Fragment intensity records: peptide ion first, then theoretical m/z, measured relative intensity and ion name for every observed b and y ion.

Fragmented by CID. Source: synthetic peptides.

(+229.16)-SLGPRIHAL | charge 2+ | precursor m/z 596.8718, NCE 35
203.139 1 y(2)
227.145 1 y(4)++
305.195 1 y(5)++
317.202 20 b(1)
340.198 13 y(3)
370.734 25 b(5)++
427.276 5 b(6)++
430.286 22 b(2)
438.774 3 y(8)++
453.282 5 y(4)
487.308 100 b(3)
495.806 74 b(7)++
531.325 73 b(8)++
584.361 4 b(4)
609.383 1 y(5)
706.436 16 y(6)
740.462 13 b(5)
763.457 33 y(7)
853.546 6 b(6)
876.541 24 y(8)
990.605 3 b(7)

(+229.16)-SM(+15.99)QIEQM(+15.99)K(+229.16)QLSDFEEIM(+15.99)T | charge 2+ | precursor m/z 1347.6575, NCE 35
834.423 12 b(5)
955.492 62 b(12)++
1093.547 38 b(14)++
1158.069 75 b(15)++
1214.611 100 b(16)++
1288.128 62 b(17)++
1707.917 12 b(10)
1909.976 12 b(12)

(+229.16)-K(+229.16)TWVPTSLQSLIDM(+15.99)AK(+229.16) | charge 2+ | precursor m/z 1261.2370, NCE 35
376.276 6 y(1)
447.313 4 y(2)
587.428 20 b(1)
594.348 12 y(3)
686.424 2 b(8)++
688.476 14 b(2)
709.375 5 y(4)
793.969 3 b(10)++
822.459 4 y(5)
850.511 2 b(11)++
874.555 32 b(3)
917.503 1 y(14)++
935.543 3 y(6)
964.567 12 b(13)++
973.624 100 b(4)
1022.575 7 y(7)
1038.084 2 b(14)++
1070.676 3 b(5)
1073.603 3 b(15)++
1150.634 13 y(8)
1171.724 8 b(6)
1350.750 2 y(10)
1371.840 6 b(8)
1451.798 2 y(11)
1499.899 9 b(9)
1548.850 55 y(12)
1586.931 4 b(10)
1647.919 8 y(13)
1700.015 6 b(11)
1813.099 11 b(12)
1833.998 4 y(14)
1928.126 31 b(13)
1935.046 4 y(15)

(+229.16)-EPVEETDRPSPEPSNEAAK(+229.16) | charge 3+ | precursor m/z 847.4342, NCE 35
359.213 23 b(1)
376.276 13 y(1)
447.313 5 y(2)
456.266 2 b(2)
473.264 7 y(7)++
518.350 10 y(3)
537.785 2 y(8)++
555.334 5 b(3)
586.311 4 y(9)++
593.301 12 b(8)++
629.827 2 y(10)++
641.827 3 b(9)++
647.393 8 y(4)
678.354 2 y(11)++
684.377 9 b(4)
685.344 8 b(10)++
756.404 63 y(12)++
761.435 11 y(5)
798.391 42 b(12)++
813.419 23 b(5)
864.442 15 y(14)++
890.434 3 b(14)++
914.467 4 b(6)
928.963 11 y(15)++
945.520 27 y(7)
947.455 6 b(15)++
993.484 7 y(16)++
1011.976 9 b(16)++
1029.494 23 b(7)
1043.019 4 y(17)++
1047.495 8 b(17)++
1074.563 2 y(8)
1083.013 18 b(18)++
1091.545 100 y(18)++
1171.616 5 y(9)
1185.595 3 b(8)
1258.648 2 y(10)
1355.700 8 y(11)
1369.680 2 b(10)
1511.802 2 y(12)
1595.775 1 b(12)

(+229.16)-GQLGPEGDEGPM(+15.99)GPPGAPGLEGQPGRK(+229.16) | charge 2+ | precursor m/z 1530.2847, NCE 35
528.334 6 b(3)
532.377 1 y(2)
585.356 7 b(4)
589.398 1 y(3)
682.409 1 b(5)
686.451 17 y(4)
811.451 26 b(6)
868.473 3 b(7)
871.531 31 y(6)
983.500 100 b(8)
1000.574 8 y(7)
1039.039 5 y(19)++
1112.542 39 b(9)
1113.658 15 y(8)
1125.063 3 y(21)++
1169.564 11 b(10)
1170.679 6 y(9)
1238.110 6 y(23)++
1266.616 15 b(11)
1267.732 69 y(10)
1323.163 5 y(25)++
1338.769 9 y(11)
1342.650 9 b(26)++
1387.193 4 y(26)++
1395.791 8 y(12)
1413.652 12 b(12)
1470.673 16 b(13)
1492.843 9 y(13)
1567.726 3 b(14)
1589.896 26 y(14)
1646.918 23 y(15)
1721.800 5 b(16)
1792.837 35 b(17)
1793.953 17 y(16)
1889.890 2 b(18)
1891.006 7 y(17)
1946.911 4 b(19)
1948.027 29 y(18)

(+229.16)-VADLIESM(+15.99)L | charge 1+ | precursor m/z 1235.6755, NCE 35
400.276 6 b(2)
515.303 76 b(3)
628.387 49 b(4)
741.471 73 b(5)
870.513 100 b(6)
907.444 2 y(8)
957.545 65 b(7)
1104.581 30 b(8)

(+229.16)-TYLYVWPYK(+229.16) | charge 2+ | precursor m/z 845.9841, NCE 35
331.218 10 b(1)
376.276 52 y(1)
494.281 23 b(2)
539.339 11 y(2)
542.805 3 y(6)++
599.347 4 y(7)++
607.365 42 b(3)
636.392 99 y(3)
680.879 2 y(8)++
770.429 66 b(4)
822.471 100 y(4)
869.497 79 b(5)
921.540 32 y(5)
1055.576 36 b(6)
1084.603 38 y(6)
1152.629 1 b(7)
1197.687 10 y(7)
1315.692 12 b(8)
1360.750 8 y(8)

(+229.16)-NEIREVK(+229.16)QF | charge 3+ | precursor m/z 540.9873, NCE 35
344.213 6 b(1)
371.724 6 b(4)++
436.245 5 b(5)++
473.256 58 b(2)
485.780 22 b(6)++
518.311 3 y(6)++
574.853 100 y(7)++
586.340 8 b(3)
639.374 2 y(8)++
651.403 11 y(3)
664.409 1 b(7)++
750.471 5 y(4)
879.514 4 y(5)

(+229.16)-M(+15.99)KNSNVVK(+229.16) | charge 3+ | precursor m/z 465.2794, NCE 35
253.154 2 b(2)++
287.710 4 y(3)++
310.175 6 b(3)++
344.731 7 y(4)++
353.691 11 b(4)++
376.276 54 y(1)
377.206 8 b(1)
388.247 8 y(5)++
410.713 27 b(5)++
445.269 11 y(6)++
460.247 3 b(6)++
475.344 100 y(2)
505.301 7 b(2)
509.316 29 y(7)++
574.413 20 y(3)
619.344 24 b(3)
688.456 9 y(4)
706.376 3 b(4)
775.488 2 y(5)
820.418 1 b(5)

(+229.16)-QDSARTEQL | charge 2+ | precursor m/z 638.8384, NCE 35
260.160 2 y(2)
358.229 16 b(1)
359.198 4 y(6)++
394.217 16 b(5)++
444.740 8 b(6)++
473.256 100 b(2)
490.251 2 y(4)
509.262 79 b(7)++
560.288 17 b(3)
573.291 61 b(8)++
631.325 10 b(4)
646.352 2 y(5)
717.389 5 y(6)
787.426 4 b(5)
804.421 93 y(7)
919.448 21 y(8)
1017.516 3 b(7)